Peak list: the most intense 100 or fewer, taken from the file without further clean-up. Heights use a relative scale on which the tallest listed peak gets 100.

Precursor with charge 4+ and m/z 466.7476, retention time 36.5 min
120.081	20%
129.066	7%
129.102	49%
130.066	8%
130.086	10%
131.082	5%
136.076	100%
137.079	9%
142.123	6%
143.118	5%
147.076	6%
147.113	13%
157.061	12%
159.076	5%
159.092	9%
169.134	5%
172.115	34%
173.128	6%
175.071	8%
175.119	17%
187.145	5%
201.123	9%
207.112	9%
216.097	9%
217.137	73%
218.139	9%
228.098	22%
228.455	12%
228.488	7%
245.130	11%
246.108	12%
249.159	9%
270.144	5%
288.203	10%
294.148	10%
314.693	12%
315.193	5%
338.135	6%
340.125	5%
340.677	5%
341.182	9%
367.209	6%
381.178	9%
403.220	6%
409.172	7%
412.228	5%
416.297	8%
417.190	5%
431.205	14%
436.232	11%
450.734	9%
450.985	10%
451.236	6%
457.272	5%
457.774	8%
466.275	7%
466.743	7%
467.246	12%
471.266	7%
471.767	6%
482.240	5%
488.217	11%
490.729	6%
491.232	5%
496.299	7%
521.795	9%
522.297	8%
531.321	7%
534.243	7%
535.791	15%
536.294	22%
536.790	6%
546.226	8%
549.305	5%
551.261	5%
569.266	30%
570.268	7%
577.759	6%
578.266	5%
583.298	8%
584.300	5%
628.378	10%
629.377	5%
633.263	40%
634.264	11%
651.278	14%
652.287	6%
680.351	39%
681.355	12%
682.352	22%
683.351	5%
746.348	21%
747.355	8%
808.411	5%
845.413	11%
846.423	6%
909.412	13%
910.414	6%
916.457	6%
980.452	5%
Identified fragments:
mz,ion
175.119,y1
436.232,y3
583.298,y4
680.351,y5
340.677,y5++
808.411,y6
187.145,a2
120.081,imm F
584.300,y4 iso1
681.355,y5 iso1
Leading candidate: LTNEDVKQKQPFFNR
Estimated confidence: probable
Lower-ranked matches: none close
Chemical formula: C83H130N24O25
Monoisotopic mass: 1862.9639 Da
Precursor mass error: -1.4 ppm
Bond coverage: 5 of 14
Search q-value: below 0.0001
Protein match: CDKN2A-interacting protein (CDKN2AIP, Q9NXV6)
Position in protein: 428-442
Residues the ladder does not order: L1-K9, F13-N14
Another precursor seems to contribute: MLSSAYISDHM[Oxidation]K/3 at m/z 466.88, with y1 147.113, b2 245.130, y2 294.148, y3 431.205, y5 633.263, y6 746.348, y7 909.412, y8 980.452

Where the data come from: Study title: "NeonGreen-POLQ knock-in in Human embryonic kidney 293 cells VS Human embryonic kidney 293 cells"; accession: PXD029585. The sample analysed here came from Homo sapiens. Pull-down of endogenously NeonGreen-tagged DNA polymerase theta (Polθ) from nuclear extracts of HEK-293T knock-in cells to identify its binding partners, compared with the same beads incubated in extracts of untagged parental HEK cells. The study addresses how Polθ repairs DNA double-strand breaks in mitosis and interacts with homologous recombination proteins; three independent experiments were analysed. Sample conditions: strain: HEK-293T; material: nuclear extract; extract: mNeonGreen-Trap immunoprecipitation. The peptides result from digestion with trypsin. Tandem mass spectra were obtained on Orbitrap Exploris 480 by means of HCD fragmentation.